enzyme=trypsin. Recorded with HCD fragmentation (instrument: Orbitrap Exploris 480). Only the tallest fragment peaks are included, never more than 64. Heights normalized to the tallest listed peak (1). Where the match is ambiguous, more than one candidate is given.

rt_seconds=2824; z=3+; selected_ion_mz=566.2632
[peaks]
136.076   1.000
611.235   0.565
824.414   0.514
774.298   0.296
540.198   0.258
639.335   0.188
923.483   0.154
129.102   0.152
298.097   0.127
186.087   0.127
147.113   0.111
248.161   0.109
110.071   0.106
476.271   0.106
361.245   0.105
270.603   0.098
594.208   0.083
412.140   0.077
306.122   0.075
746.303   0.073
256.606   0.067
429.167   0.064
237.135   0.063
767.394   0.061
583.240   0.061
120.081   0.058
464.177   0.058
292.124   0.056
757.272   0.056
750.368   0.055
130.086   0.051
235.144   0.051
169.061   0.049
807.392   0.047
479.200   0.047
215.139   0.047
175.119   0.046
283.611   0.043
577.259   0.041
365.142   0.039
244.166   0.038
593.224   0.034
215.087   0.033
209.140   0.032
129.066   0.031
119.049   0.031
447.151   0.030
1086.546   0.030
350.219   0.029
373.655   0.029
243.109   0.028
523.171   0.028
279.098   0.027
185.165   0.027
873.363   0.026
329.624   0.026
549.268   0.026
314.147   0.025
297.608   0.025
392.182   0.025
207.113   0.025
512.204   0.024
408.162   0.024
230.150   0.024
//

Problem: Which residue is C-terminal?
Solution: Lysine, symbol K.

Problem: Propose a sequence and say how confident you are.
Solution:
  C[Carbamidomethyl]HNQAYVGQYDLTK (very high)

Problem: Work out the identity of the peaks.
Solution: 136.08 (imm(Y)); 611.24 (b(5)); 824.41 (y(7)); 774.30 (b(6)); 540.20 (b(4)); 639.34 (y(5)); 923.48 (y(8)); 129.10 (y(1)-H2O); 298.10 (b(2)); 186.09 (internal-GQ); 147.11 (y(1)); 248.16 (y(2)); 110.07 (imm(H)); 476.27 (y(4)); 361.25 (y(3)); 270.60 (b(4)++); 594.21 (b(5)-NH3); 412.14 (b(3)); 306.12 (b(5)++); 746.30 (a(6)); 767.39 (y(6)); 583.24 (a(5)); 464.18 (internal-GQYD); 757.27 (b(6)-NH3); 750.37 (y(6)-NH3); 130.09 (y(1)-NH3); 807.39 (y(7)-NH3); 215.14 (internal-LT); 593.22 (b(5)-H2O); 1086.55 (y(9)); 243.11 (internal-NQ); 523.17 (b(4)-NH3); 279.10 (internal-YD); 873.36 (b(7)); 314.15 (internal-NQA); 297.61 (b(5)-NH3++); 392.18 (internal-YDL); 512.20 (a(4)); 230.15 (y(2)-H2O)

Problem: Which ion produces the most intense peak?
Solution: At m/z 136.076: imm(Y), corresponding to the immonium ion of tyrosine.

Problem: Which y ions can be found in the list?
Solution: y1, y2, y3, y4, y5, y6, y7, y8 and y9.

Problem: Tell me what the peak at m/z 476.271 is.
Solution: What appears at m/z 476.271 is y(4), namely the last 4 residues (DLTK), charge 1+.

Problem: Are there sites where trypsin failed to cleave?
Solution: It has none.